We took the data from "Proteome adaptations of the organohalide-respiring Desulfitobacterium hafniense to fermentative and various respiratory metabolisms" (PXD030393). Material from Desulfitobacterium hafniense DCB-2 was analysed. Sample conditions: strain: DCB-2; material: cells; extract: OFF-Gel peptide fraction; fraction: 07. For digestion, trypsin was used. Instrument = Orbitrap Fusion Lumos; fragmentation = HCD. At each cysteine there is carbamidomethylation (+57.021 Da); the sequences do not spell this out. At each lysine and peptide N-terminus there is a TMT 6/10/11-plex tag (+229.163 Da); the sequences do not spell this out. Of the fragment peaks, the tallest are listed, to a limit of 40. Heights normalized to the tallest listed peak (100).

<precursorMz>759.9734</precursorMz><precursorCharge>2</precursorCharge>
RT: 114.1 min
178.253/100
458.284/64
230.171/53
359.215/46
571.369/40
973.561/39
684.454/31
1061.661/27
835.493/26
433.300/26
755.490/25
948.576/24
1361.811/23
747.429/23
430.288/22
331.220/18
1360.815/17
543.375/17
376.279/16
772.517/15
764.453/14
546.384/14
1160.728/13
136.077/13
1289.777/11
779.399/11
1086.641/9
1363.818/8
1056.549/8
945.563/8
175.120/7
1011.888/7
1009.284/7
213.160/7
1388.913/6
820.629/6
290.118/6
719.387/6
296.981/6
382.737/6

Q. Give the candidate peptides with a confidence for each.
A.
* EVILAW(diox)IGK - 90%

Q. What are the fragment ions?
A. 376.279 = y1, 433.300 = y2, 546.384 = y3, 764.453 = y4, 835.493 = y5, 948.576 = y6, 1061.661 = y7, 1160.728 = y8, 359.215 = b1, 458.284 = b2, 571.369 = b3, 684.454 = b4, 755.490 = b5, 973.561 = b6, 1086.641 = b7, 747.429 = y4-NH3, 331.220 = a1, 430.288 = a2, 543.375 = a3, 945.563 = a6, 213.160 = internal-VI, 230.171 = tag ion

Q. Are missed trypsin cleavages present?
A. No.

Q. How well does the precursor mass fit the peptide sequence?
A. The m/z should be 759.9684 in theory, so the error is +6.5 ppm.

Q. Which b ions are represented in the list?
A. b1, b2, b3, b4, b5, b6 and b7.